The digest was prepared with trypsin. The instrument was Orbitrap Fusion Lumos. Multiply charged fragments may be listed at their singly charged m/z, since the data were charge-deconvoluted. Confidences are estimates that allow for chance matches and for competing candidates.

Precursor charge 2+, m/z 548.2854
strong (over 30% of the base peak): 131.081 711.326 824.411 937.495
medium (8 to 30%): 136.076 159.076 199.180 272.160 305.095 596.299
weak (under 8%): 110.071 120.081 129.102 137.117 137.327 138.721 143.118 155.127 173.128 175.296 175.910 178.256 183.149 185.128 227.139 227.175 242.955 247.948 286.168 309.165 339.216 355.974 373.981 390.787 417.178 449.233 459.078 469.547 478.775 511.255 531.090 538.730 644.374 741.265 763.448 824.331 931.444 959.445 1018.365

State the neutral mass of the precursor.
1094.556 Da = 2 × (m/z − 1.00728).

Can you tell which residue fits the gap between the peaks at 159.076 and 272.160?
Delta = 113.084; match: leucine or isoleucine (L/I) (residue mass 113.084).

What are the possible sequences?
* SALLDFYMK(+8), high

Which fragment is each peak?
824.41: y6; 937.50: y7; 711.33: y5; 131.08: a2; 159.08: b2; 272.16: b3; 596.30: y4; 136.08: imm(Y); 199.18: internal LL-CO; 227.18: internal LL; 120.08: imm(F); 155.13: y1; 286.17: y2; 185.13: internal AL; 137.12: y1-H2O; 449.23: y3